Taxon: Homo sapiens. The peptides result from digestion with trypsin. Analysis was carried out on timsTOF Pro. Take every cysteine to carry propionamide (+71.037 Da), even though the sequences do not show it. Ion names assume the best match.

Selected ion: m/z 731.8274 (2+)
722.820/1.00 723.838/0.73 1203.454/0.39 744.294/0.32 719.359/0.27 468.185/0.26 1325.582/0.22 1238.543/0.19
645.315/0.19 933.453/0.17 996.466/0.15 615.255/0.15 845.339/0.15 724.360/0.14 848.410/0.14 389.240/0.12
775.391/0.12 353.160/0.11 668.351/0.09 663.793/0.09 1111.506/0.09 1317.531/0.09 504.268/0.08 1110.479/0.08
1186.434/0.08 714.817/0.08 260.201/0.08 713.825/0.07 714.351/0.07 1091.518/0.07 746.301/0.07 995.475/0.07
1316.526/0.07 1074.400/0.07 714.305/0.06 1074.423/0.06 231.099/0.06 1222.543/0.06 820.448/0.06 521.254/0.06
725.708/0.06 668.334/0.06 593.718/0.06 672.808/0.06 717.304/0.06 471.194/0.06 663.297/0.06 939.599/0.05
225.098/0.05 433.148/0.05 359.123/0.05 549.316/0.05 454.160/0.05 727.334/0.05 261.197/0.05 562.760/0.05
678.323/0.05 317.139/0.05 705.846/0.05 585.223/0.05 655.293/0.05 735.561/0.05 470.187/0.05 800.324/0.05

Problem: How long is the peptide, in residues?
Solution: 12 residues in total.

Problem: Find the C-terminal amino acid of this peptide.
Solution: Lysine, symbol K.

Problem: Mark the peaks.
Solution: [(225.098, "b2"), (231.099, "internal ET"), (260.201, "y2"), (353.160, "b3"), (359.123, "internal NDE"), (389.240, "y3"), (468.185, "b4"), (471.194, "b8-H2O++"), (504.268, "y4"), (593.718, "b10-NH3++"), (615.255, "b5"), (663.297, "y11++"), (719.359, "y6"), (722.820, "parent-H2O++"), (744.294, "b6"), (845.339, "b7"), (848.410, "y7"), (995.475, "y8"), (1074.423, "b9"), (1110.479, "y9"), (1186.434, "b10-NH3"), (1203.454, "b10"), (1238.543, "y10"), (1316.526, "b11"), (1317.531, "b11 M+1"), (1325.582, "y11")]

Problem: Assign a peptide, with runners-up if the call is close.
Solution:
1. HSQDFETNDELK 99%

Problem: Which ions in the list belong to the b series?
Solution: b2, b3, b4, b5, b6, b7, b9, b10 and b11.